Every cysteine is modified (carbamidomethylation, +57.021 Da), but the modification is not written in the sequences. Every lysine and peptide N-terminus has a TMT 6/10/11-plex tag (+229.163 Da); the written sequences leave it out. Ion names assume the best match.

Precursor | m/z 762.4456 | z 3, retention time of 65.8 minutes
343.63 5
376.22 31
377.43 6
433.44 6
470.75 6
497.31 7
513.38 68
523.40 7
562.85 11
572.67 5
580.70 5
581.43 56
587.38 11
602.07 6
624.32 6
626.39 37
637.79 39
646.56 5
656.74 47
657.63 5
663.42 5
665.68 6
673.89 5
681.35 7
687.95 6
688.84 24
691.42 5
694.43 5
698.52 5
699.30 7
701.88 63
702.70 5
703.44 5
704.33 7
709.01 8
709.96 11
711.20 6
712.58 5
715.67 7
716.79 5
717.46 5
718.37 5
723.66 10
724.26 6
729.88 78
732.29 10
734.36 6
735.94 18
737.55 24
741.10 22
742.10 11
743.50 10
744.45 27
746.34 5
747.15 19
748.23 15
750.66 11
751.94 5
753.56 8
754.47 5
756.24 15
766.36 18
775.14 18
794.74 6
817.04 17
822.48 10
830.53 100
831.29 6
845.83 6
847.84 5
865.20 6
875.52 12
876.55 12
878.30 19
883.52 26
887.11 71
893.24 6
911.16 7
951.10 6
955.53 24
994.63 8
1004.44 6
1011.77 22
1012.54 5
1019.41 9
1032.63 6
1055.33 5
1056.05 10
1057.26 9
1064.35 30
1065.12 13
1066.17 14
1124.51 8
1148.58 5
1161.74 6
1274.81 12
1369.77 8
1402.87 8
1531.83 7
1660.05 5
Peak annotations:
376.22: y1+
513.38: y2+
626.39: y3+
883.52: y5+
1011.77: y6+
1124.51: y7+
562.85: y7++
691.42: y9++
587.38: b1+
1032.63: b5+
1161.74: b6+
581.43: b6++
1274.81: b7+
637.79: b7++
1402.87: b8+
701.88: b8++
1531.83: b9+
766.36: b9++
1660.05: b10+
830.53: b10++
887.11: b11++
955.53: b12++
737.55: y4-NH3+
876.55: a4+
Candidate sequences:
- KVMSQEIQEQLHK: 99%
Precursor error: -1.4 ppm
Matched intensity: 46%
Bond coverage: 10 of 12
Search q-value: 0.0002
Protein: Cytoplasmic dynein 1 heavy chain 1 (DYNC1H1, Q14204)
Location: 3254-3266
Species: Homo sapiens
Stretches of unproven order: V2-S4

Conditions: Biological source: Homo sapiens. Sample details: fraction: 17. Digestion was done with trypsin. Fragmentation by CID; spectra measured on Orbitrap Fusion Lumos. Low-resolution MS/MS; allow 0.5 m/z on fragment masses.